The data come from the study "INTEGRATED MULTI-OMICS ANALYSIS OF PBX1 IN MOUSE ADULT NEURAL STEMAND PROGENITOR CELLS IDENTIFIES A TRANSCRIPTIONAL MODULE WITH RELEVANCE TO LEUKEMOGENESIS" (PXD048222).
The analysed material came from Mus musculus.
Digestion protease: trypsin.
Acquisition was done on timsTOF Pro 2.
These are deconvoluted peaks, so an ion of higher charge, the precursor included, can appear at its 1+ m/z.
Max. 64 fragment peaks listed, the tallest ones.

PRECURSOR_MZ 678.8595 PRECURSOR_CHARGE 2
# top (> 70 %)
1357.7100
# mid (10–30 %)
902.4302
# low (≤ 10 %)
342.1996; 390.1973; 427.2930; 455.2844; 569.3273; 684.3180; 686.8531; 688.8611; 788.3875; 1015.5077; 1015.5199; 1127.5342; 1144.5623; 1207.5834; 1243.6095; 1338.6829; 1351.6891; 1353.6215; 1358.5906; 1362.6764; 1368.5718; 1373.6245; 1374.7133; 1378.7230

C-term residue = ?
Lysine, K.

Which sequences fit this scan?
LVEINGQNVENK
ID confidence: 99%
Not ruled out: nothing close

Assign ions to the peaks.
390.1973  y3
788.3875  y7
902.4302  y8
1015.5199  y9
1144.5623  y10
342.1996  b3
455.2844  b4
569.3273  b5
1127.5342  y10-NH3
427.2930  a4